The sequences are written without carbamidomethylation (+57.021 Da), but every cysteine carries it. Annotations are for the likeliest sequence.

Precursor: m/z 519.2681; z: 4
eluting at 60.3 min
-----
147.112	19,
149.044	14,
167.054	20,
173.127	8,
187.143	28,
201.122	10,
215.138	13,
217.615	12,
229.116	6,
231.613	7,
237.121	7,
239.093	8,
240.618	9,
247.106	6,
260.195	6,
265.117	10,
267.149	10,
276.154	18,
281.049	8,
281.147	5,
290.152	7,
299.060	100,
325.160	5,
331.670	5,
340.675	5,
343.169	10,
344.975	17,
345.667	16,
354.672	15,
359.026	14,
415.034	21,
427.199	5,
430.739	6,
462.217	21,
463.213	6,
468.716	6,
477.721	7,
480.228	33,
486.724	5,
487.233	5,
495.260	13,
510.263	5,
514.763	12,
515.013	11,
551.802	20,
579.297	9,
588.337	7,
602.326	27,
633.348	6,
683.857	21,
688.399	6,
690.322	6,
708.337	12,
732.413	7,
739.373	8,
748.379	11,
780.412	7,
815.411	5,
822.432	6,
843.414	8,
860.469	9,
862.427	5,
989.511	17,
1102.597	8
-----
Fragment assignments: 147.112 -> y1, 260.195 -> y2, 633.348 -> y5, 732.413 -> y6, 860.469 -> y7, 430.739 -> y7^2, 989.511 -> y8, 495.260 -> y8^2, 1102.597 -> y9, 551.802 -> y9^2, 602.326 -> y10^2, 683.857 -> y11^2, 748.379 -> y12^2, 343.169 -> b3, 480.228 -> b4, 240.618 -> b4^2, 579.297 -> b5, 290.152 -> b5^2, 708.337 -> b6, 354.672 -> b6^2, 486.724 -> b8^2, 739.373 -> y12-H2O^2, 325.160 -> b3-H2O, 462.217 -> b4-H2O, 231.613 -> b4-H2O^2, 281.147 -> b5-H2O^2, 690.322 -> b6-H2O, 345.667 -> b6-H2O^2, 427.199 -> b7-H2O^2, 477.721 -> b8-H2O^2, 514.763 -> parent-H2O^4, 515.013 -> parent-NH3^4, 187.143 -> int(TL-CO), 201.122 -> int(VE-CO), 215.138 -> int(TL), 229.116 -> int(VE), 237.121 -> int(YT-CO), 247.106 -> int(YT-H2O), 265.117 -> int(YT)
Top hit: EGRHVEYTLEQVRGCLK (very high)
Precursor mass error: +0.4 ppm; Bonds covered: 12 of 16; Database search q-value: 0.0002; Residues whose order the peaks leave open: E1-R3, R13-C15

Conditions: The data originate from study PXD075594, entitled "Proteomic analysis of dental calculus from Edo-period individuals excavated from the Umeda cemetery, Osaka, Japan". Sample conditions: organism: Homo sapiens; material: dental calculus (archaeological). Proteolytic enzyme: trypsin. The instrument in this experiment was Q Exactive Plus; ions were fragmented by HCD.